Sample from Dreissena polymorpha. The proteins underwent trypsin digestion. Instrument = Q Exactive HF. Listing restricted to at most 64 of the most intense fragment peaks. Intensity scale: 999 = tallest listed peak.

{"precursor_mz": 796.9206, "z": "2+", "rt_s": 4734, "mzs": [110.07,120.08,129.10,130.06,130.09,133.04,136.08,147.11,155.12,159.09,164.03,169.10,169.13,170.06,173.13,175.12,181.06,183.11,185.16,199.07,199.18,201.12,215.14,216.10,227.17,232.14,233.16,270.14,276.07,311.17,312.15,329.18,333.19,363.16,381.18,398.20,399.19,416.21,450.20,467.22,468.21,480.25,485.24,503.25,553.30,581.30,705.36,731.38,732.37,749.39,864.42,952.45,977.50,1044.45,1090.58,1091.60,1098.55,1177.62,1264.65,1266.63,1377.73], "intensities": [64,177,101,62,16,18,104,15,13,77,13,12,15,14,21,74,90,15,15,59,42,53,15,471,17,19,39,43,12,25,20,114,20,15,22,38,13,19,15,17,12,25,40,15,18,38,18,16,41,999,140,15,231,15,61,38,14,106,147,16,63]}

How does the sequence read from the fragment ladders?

Charge 2+ and m/z 796.9206 put the neutral mass of the precursor at 1591.827 Da.

y ladder, starting at 19.018 for water plus a proton, read from the C-terminus:
y1 175.12: +156.10 = R
y2 232.14: +57.02 = G
y3 333.19: +101.05 = T
y4 480.25: +147.06 = F
y5 581.30: +101.05 = T
y7 749.39: +168.09 = possibly A + P (order not shown)
y8 864.42: +115.03 = D
y9 977.50: +113.08 = L/I
y10 1090.58: +113.08 = L/I
y11 1177.62: +87.04 = S
y12 1264.65: +87.03 = S
y13 1377.73: +113.08 = L/I
Remainder from the last y ion to MH+: 215.10 = possibly N + T, or Q + S (order not shown)

The b series is read from the N-terminus and starts from a proton (1.007):
b2 216.10: +215.09 = possibly N + T, or Q + S (order not shown)
b3 329.18: +113.08 = L/I
b4 416.21: +87.03 = S
b5 503.25: +87.04 = S

Putting the steps together: [gap 215.09]LSSLLD[gap 168.09]TFTGR. This is not a full sequence. Read L as L or I.

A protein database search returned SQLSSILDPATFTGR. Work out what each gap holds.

215.09 = SQ (calculated 215.091)
168.09 = PA (calculated 168.090)
Its calculated mass is 1591.821 Da, and the precursor gives 1591.827.

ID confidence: 99%
Marked peaks:
ion	m/z
y1	175.12
y2	232.14
y3	333.19
y4	480.25
y5	581.30
y7	749.39
y8	864.42
y9	977.50
y10	1090.58
y11	1177.62
y12	1264.65
y13	1377.73
b2	216.10
b3	329.18
b4	416.21
b5	503.25
y7-H2O	731.38
y7-NH3	732.37
b2-NH3	199.07
b3-H2O	311.17
b3-NH3	312.15
b4-H2O	398.20
b4-NH3	399.19
b5-H2O	485.24
PA internal	169.10
LS-CO internal	173.13
LS-H2O internal	183.11
IL-CO internal	199.18
LS internal	201.12
IL internal	227.17
PAT internal	270.14
immonium F	120.08